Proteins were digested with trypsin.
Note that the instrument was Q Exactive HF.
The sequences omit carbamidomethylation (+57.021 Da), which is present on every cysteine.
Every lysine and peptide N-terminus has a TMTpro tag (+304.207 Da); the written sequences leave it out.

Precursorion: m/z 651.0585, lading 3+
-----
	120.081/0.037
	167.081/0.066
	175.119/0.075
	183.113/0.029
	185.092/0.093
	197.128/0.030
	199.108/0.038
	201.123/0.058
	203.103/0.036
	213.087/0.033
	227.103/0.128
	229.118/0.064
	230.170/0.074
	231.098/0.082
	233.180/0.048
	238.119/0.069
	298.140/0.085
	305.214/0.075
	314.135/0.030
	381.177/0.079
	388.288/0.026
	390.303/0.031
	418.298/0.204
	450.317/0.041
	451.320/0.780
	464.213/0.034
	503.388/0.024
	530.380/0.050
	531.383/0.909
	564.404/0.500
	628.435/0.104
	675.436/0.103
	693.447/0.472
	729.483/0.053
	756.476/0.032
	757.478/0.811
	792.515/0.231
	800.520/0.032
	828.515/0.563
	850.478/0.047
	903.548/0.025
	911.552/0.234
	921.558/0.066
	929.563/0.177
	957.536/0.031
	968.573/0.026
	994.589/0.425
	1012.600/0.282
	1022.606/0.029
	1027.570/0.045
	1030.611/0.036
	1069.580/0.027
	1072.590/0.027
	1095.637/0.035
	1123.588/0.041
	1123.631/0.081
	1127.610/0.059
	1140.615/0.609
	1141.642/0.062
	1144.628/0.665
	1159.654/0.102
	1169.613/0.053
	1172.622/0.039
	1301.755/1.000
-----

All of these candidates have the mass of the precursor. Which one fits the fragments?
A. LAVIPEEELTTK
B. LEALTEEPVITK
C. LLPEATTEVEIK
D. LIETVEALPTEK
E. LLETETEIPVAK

The answer is C. The number of matched b and y ions is 2 for A, 2 for B, 14 for C, 3 for D and 3 for E.

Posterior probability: 99%
Peak assignments: 451.32 = y1 | 564.40 = y2 | 693.45 = y3 | 792.52 = y4 | 921.56 = y5 | 1022.61 = y6 | 418.30 = b1 | 531.38 = b2 | 628.44 = b3 | 757.48 = b4 | 828.52 = b5 | 929.56 = b6 | 1030.61 = b7 | 1159.65 = b8 | 675.44 = y3-H2O | 903.55 = y5-H2O | 911.55 = b6-H2O | 1012.60 = b7-H2O | 1141.64 = b8-H2O | 390.30 = a1 | 503.39 = a2 | 729.48 = a4 | 800.52 = a5 | 185.09 = int TT-H2O | 199.11 = int PE-CO | 201.12 = int EV-CO | 203.10 = int TT | 213.09 = int TE-H2O | 227.10 = int PE | 229.12 = int EV | 231.10 = int TE | 298.14 = int PEA | 305.21 = whole tag